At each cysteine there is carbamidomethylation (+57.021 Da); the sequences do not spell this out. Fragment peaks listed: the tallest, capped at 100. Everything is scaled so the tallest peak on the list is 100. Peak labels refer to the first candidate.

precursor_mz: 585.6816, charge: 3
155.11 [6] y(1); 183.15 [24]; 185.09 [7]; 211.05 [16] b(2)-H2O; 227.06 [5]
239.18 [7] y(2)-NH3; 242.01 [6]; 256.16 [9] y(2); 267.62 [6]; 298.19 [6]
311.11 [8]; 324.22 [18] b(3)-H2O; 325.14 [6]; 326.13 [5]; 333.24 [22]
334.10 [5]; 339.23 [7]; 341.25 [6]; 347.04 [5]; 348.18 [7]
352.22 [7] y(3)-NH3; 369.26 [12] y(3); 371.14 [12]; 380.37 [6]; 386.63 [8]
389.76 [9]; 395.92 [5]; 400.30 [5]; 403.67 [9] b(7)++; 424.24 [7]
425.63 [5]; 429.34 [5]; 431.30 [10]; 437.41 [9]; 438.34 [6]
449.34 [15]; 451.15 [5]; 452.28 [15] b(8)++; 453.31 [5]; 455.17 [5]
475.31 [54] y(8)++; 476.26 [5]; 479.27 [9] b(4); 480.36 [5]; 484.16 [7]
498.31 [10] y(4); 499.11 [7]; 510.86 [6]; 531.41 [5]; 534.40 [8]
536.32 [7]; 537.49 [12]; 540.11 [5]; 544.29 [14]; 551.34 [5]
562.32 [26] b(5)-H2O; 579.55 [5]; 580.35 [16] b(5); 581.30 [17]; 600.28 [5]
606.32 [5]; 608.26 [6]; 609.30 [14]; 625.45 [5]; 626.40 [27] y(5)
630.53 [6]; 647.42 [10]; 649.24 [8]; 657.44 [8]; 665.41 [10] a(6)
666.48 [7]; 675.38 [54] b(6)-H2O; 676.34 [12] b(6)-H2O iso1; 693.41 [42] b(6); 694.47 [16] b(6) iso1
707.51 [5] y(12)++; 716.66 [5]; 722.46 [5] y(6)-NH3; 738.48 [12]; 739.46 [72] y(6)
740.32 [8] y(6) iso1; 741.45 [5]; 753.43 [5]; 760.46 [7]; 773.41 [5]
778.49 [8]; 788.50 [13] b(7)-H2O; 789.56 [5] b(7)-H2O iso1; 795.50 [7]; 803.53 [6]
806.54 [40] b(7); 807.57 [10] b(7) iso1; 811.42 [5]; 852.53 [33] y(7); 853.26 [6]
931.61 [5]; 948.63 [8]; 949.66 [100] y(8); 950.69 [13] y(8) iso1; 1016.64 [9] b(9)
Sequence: MPLHTIIPLLQELTK(+8) (prob. 0.99)
Modifications: a heavy SILAC label on K15
Chemical formula: C75[13C]6H139N17[15N]2O21S
Cleavages seen: 12 of 14
Neutral mass: 1754.023 Da

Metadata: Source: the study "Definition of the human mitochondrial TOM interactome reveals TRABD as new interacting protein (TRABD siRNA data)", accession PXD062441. Sample origin: Homo sapiens. The study maps the human mitochondrial TOM complex interactome and identifies TRABD as a new interactor. In this dataset, HEK293 cells were treated with TRABD siRNA or non-targeting siRNA, SILAC labelled, and lysates were mixed to measure the effect of TRABD knockdown on the cellular proteome, in four biological replicates with a label switch. The sample: strain: HEK293 Flp-In T-REx; material: whole cell lysate; medium: SILAC DMEM high glucose with 10% dialyzed FBS; time: 72 h after siRNA transfection; silac mix: TRABD siRNA versus non-targeting siRNA. The enzyme used for digestion was trypsin. The instrument in this experiment was Orbitrap Ascend; ions were fragmented by HCD. Fragment m/z values are accurate only to about 0.5.